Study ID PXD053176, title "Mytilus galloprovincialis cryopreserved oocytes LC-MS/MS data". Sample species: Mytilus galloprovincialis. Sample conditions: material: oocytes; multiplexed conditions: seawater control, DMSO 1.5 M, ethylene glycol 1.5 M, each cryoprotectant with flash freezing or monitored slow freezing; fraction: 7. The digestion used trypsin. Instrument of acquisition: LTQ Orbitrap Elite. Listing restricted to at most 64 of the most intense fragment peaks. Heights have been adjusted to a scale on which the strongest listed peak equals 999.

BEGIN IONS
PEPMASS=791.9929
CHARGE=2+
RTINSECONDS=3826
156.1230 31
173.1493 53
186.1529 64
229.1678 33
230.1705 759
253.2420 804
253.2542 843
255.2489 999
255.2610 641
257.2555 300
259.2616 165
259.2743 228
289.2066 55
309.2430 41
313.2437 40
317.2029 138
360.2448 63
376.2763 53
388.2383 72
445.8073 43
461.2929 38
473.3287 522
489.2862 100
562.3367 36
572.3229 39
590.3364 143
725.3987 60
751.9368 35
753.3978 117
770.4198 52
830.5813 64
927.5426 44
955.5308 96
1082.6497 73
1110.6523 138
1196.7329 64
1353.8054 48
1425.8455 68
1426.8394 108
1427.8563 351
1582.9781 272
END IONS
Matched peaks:
y1 +K[TMT6plex]	376.2763
y2 +P	473.3287
y3 +K[TMT6plex]	830.5813
b1 +[TMT6plex]-S	317.2029
b2 +A	388.2383
b3 +T	489.2862
b4 +T	590.3364
b5 +Y	753.3978
b6 +K[TMT6plex]	1110.6523
b4-H2O	572.3229
a1	289.2066
a2	360.2448
a3	461.2929
a4	562.3367
a5	725.3987
precursor	1582.9781
cleaved tag	230.1705
Proposed peptide: [TMT6plex]-SATTYK[TMT6plex]PK[TMT6plex] [firm]
Precursor error: +0.9 ppm
Bonds covered: 7 of 7
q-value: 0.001
Protein match: Vitellogenin domain-containing protein (MGAL_10B068583, A0A8B6DJL7)
Order taken from the database: none